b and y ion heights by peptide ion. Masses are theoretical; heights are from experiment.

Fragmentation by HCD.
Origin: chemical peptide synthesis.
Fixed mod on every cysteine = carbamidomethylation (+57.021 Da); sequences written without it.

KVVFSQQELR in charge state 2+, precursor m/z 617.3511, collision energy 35
[175.119,14.28%] "y1"
[228.171,9.56%] "b2"
[288.203,17.25%] "y2"
[327.239,8.90%] "b3"
[417.246,2.29%] "y3"
[454.235,0.89%] "y7^2+"
[474.307,2.83%] "b4"
[545.304,5.65%] "y4"
[553.304,2.36%] "y9^2+"
[673.363,9.42%] "y5"
[760.395,40.11%] "y6"
[907.463,66.50%] "y7"
[946.499,1.98%] "b8"
[1006.532,100.00%] "y8"
[1105.600,31.96%] "y9"

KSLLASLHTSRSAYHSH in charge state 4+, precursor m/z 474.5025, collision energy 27
[156.077,62.60%] "y1"
[216.134,5.64%] "b2"
[243.109,25.95%] "y2"
[329.218,4.14%] "b3"
[380.168,3.45%] "y3"
[394.851,47.66%] "y10^3+"
[398.903,3.29%] "b11^3+"
[425.761,11.08%] "b8^2+"
[432.546,8.14%] "y11^3+"
[442.302,5.76%] "b4"
[461.557,8.36%] "y12^3+"
[472.720,8.73%] "y8^2+"
[485.236,20.43%] "y13^3+"
[513.340,6.37%] "b5"
[522.931,42.63%] "y14^3+"
[523.244,86.96%] "y9^2+"
[551.634,11.49%] "b15^3+"
[560.625,37.77%] "y15^3+"
[580.644,22.49%] "b16^3+"
[589.636,100.00%] "y16^3+"
[591.774,64.60%] "y10^2+"
[600.372,14.34%] "b6"
[648.316,11.62%] "y11^2+"
[691.832,44.38%] "y12^2+"
[713.456,10.96%] "b7"
[727.350,82.62%] "y13^2+"
[758.418,19.95%] "b14^2+"
[783.892,63.57%] "y14^2+"

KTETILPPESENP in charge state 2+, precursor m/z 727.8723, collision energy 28
[116.071,46.63%] "y1"
[230.114,13.35%] "y2"
[359.156,20.54%] "y3"
[573.324,20.90%] "b5"
[672.284,11.40%] "y6"
[686.408,96.24%] "b6"
[769.336,100.00%] "y7"
[783.461,11.04%] "b7"
[882.420,6.30%] "y8"
[1009.556,8.04%] "b9"
[1096.589,4.60%] "b10"
[1225.631,12.43%] "b11"
[1339.674,9.41%] "b12"

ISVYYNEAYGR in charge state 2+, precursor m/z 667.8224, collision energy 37
[175.119,17.08%] "y1"
[201.123,34.84%] "b2"
[232.140,11.93%] "y2"
[300.192,5.38%] "b3"
[395.204,14.07%] "y3"
[466.241,35.08%] "y4"
[595.283,20.14%] "y5"
[709.326,61.04%] "y6"
[872.390,97.85%] "y7"
[1035.453,100.00%] "y8"
[1134.521,27.12%] "y9"
[1221.553,38.60%] "y10"

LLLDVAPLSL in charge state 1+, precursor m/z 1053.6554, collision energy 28
[227.175,17.03%] "b2"
[429.271,100.00%] "y4"
[500.308,52.05%] "y5"
[554.355,12.23%] "b5"
[599.376,6.70%] "y6"
[625.392,23.77%] "b6"
[722.445,22.12%] "b7"
[827.487,11.17%] "y8"
[922.561,40.99%] "b9"

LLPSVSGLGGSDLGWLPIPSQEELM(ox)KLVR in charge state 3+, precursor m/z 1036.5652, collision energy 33
[175.119,22.38%] "y1"
[227.175,8.17%] "b2"
[274.187,7.31%] "y2"
[324.228,35.57%] "b3"
[387.271,7.14%] "y3"
[411.260,17.65%] "b4"
[510.329,9.38%] "b5"
[515.366,4.25%] "y4"
[597.361,7.45%] "b6"
[624.834,8.54%] "y10^2+"
[654.382,7.32%] "b7"
[673.361,100.00%] "y11^2+"
[729.903,3.92%] "y12^2+"
[767.466,8.39%] "b8"
[775.486,4.33%] "y6"
[778.429,30.35%] "y13^2+"
[834.971,7.86%] "y14^2+"
[904.528,5.58%] "y7"
[956.522,6.82%] "y16^2+"
[968.541,5.39%] "b11"
[1033.571,7.30%] "y8"
[1083.568,18.26%] "b12"
[1171.115,5.38%] "y21^2+"
[1196.652,8.40%] "b13"
[1248.662,5.99%] "y10"
[1253.674,24.30%] "b14"
[1256.167,5.95%] "y23^2+"
[1345.714,61.77%] "y11"
[1439.753,10.11%] "b15"
[1552.837,7.77%] "b16"
[1555.851,48.85%] "y13"
[1668.935,4.93%] "y14"

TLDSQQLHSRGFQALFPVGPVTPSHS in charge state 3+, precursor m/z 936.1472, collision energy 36
[215.139,60.55%] "b2"
[243.109,68.02%] "y2"
[330.141,26.61%] "y3"
[427.194,100.00%] "y4"
[528.241,45.85%] "y5"
[685.844,17.58%] "b12^2+"
[724.362,21.45%] "y7"
[749.873,76.07%] "b13^2+"
[781.384,55.18%] "y8"
[785.392,94.38%] "b14^2+"
[841.934,26.17%] "b15^2+"
[915.468,23.22%] "b16^2+"
[977.505,46.41%] "y10"